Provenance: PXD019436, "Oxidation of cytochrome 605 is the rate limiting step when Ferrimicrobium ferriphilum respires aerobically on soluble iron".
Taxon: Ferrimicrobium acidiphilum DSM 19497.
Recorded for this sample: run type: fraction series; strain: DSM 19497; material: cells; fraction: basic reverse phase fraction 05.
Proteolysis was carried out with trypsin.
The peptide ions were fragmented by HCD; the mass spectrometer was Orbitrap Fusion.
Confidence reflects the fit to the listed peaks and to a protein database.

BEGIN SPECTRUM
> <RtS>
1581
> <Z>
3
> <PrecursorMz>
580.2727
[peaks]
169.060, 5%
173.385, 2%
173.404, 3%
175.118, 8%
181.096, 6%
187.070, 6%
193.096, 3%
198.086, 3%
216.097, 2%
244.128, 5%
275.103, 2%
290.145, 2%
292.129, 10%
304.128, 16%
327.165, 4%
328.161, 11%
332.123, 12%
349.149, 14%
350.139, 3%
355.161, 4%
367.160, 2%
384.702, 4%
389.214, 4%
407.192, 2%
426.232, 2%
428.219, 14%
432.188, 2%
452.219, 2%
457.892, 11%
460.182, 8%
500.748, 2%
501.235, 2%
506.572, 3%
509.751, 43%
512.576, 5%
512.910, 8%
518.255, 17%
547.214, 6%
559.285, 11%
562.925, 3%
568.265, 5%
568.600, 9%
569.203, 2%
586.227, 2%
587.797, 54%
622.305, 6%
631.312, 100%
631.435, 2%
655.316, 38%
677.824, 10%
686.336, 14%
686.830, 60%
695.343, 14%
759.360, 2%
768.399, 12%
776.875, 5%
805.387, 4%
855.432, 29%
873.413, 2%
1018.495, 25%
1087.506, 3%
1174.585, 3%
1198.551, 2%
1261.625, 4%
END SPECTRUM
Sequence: EGYQSGVYSIHEVDR
Conf.: very high
PTMs: none; Precursor mass error: +0.3 ppm
Peak assignments: 169.060 [b2-H2O], 175.118 [y1], 187.070 [b2], 198.086 [internal QS-H2O], 216.097 [internal QS], 244.128 [internal SGV], 290.145 [y2], 292.129 [internal YQ], 328.161 [y5^2+], 332.123 [b3-H2O], 349.149 [internal GYQ], 350.139 [b3], 384.702 [y6^2+], 389.214 [y3], 407.192 [internal SGVY], 428.219 [y7^2+], 460.182 [b4-H2O], 500.748 [y8-H2O^2+], 501.235 [y4-NH3], 509.751 [y8^2+], 518.255 [y4], 547.214 [b5-H2O], 559.285 [y9^2+], 587.797 [y10^2+], 622.305 [y11-H2O^2+], 631.312 [y11^2+], 655.316 [y5], 686.336 [y12-H2O^2+], 686.830 [y12-NH3^2+], 695.343 [y12^2+], 768.399 [y6], 776.875 [y13^2+], 805.387 [y14^2+], 855.432 [y7], 1018.495 [y8], 1174.585 [y10], 1261.625 [y11]